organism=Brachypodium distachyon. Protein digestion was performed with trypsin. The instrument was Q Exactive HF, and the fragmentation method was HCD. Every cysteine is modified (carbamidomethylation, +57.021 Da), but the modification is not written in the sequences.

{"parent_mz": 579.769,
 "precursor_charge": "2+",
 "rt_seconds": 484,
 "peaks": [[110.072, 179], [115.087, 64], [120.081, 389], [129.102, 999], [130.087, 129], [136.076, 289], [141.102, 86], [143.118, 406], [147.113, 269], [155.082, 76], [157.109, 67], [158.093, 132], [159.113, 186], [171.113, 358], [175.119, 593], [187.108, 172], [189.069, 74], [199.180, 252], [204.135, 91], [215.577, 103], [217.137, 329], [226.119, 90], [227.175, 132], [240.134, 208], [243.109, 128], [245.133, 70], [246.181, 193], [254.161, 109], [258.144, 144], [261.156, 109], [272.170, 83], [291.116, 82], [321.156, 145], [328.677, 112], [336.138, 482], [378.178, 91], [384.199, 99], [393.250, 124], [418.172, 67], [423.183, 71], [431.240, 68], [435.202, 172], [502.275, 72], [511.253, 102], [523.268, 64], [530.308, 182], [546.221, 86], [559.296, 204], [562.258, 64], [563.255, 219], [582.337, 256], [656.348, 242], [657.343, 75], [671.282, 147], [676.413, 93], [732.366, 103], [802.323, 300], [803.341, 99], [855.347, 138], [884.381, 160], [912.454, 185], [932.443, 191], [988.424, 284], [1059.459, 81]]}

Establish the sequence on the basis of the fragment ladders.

The neutral mass of the precursor (m/z 579.769, 2+) is 1157.523 Da.

Start at 19.018 (water plus a proton) and follow the y series from the C-terminus:
y1 147.113: +128.095 = K
y2 261.156: +114.043 = N
y4 511.253: +250.097 = a gap (could be S + Y, in either order)
y5 671.282: +160.029 = C(+57.02)
y6 802.323: +131.041 = M
y8 988.424: +186.101 = a gap (could be S + V, in either order)
y9 1059.459: +71.035 = A
Remaining mass between the last y ion and MH+: 99.07 = V

b-ion series, N-terminus onward, starting at 1.007 (a proton):
b2 171.113: +170.106 = a gap (could be A + V, or G + L/I, in either order)
b3 258.144: +87.031 = S

The complement of y 802.323 lies 99.07 from b 258.144: V

Sequence with mass gaps: VASVMC[gap 250.097]NK.

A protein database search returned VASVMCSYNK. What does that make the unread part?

SY accounts for the 250.097 gap (calc. 250.095).
The whole peptide comes to 1157.521 Da, against 1157.523 measured.

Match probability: 0.99
Matched peaks:
y1-H2O: 129.102
a2: 143.118
b2: 171.113
y6: 802.323
imm(Y): 136.076
y8: 988.424
y1: 147.113
b3-H2O: 240.134
y5: 671.282
b3: 258.144
y1-NH3: 130.087
y2: 261.156
y4: 511.253
y9: 1059.459